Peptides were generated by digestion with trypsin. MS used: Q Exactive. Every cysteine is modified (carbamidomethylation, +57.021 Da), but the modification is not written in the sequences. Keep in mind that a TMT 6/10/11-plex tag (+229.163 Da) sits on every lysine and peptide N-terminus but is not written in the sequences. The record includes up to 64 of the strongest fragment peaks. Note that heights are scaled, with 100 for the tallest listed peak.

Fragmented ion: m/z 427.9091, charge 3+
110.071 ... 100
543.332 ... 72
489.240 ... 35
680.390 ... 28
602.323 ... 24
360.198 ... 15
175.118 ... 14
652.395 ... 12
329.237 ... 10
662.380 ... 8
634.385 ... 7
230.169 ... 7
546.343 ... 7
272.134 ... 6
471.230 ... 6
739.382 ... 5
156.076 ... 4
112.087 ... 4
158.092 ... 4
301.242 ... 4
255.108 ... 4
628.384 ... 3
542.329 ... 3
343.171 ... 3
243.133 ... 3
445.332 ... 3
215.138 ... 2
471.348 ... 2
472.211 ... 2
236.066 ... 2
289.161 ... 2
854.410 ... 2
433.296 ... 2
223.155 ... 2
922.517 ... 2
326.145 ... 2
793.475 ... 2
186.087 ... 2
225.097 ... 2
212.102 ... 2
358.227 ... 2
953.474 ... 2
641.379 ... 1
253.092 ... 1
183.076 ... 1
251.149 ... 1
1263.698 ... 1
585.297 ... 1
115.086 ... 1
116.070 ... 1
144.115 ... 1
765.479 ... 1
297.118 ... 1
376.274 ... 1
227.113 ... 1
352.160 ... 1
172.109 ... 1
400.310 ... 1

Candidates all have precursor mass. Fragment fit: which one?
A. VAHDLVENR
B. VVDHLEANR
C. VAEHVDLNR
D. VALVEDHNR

B
Number of matched b and y ions: 4 for A, 13 for B, 4 for C and 4 for D.

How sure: very high
Explained peaks:
- 175.118: y1
- 289.161: y2
- 360.198: y3
- 489.240: y4
- 602.323: y5
- 739.382: y6
- 854.410: y7
- 953.474: y8
- 329.237: b1
- 543.332: b3
- 680.390: b4
- 793.475: b5
- 922.517: b6
- 158.092: y1-NH3
- 272.134: y2-NH3
- 343.171: y3-NH3
- 471.230: y4-H2O
- 472.211: y4-NH3
- 585.297: y5-NH3
- 662.380: b4-H2O
- 301.242: a1
- 400.310: a2
- 652.395: a4
- 765.479: a5
- 186.087: int(AN)
- 215.138: int(LE-CO)
- 223.155: int(HL-CO)
- 225.097: int(DH-CO)
- 243.133: int(LE)
- 251.149: int(HL)
- 253.092: int(DH)
- 352.160: int(VDH)
- 110.071: Imm-H
- 112.087: Imm-R-NH3
- 230.169: whole tag